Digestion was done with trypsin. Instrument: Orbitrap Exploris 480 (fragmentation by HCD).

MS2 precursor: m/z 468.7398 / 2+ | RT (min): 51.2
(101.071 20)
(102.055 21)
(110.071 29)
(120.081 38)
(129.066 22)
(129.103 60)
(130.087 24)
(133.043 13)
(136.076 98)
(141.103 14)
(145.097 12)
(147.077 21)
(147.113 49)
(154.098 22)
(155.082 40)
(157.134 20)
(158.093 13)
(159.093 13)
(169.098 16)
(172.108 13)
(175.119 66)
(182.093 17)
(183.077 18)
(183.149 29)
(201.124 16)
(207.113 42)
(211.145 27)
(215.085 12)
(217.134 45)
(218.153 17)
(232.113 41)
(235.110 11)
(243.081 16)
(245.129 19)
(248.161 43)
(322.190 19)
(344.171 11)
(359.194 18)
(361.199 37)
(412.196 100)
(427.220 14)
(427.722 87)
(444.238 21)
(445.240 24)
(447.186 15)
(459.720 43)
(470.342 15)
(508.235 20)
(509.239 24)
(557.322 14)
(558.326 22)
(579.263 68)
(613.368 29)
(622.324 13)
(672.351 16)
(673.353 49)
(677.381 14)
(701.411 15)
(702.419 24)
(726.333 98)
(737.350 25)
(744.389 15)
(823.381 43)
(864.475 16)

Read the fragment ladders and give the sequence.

The precursor m/z of 468.7398 at charge 2+ translates to a neutral mass of 935.465 Da.

Take water plus a proton (19.018) as the start and read the y series from the C-terminus:
y1 147.113: +128.095 = K
y2 248.161: +101.048 = T
y(n) 579.263: +331.102 = an unresolved gap
y(n) 726.333: +147.070 = F
y(n) 823.381: +97.048 = P
From the last y ion up to MH+: 113.09 = L/I

Sequence with mass gaps: LPF[331.102 Da]TK. Leu and Ile weigh the same, so both are written L.

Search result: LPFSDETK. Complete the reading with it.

331.102: SDE, 331.102 by calculation
Whole peptide: calculated 935.460 Da, measured 935.465.

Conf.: secure
Fragment ions: 147.113 is y1, 248.161 is y2, 579.263 is y5, 726.333 is y6, 823.381 is y7, 412.196 is y7 2+, 211.145 is b2, 129.103 is y1-H2O, 130.087 is y1-NH3, 359.194 is y3-H2O, 183.149 is a2, 447.186 is internal PFSD, 102.055 is imm(E), 120.081 is imm(F)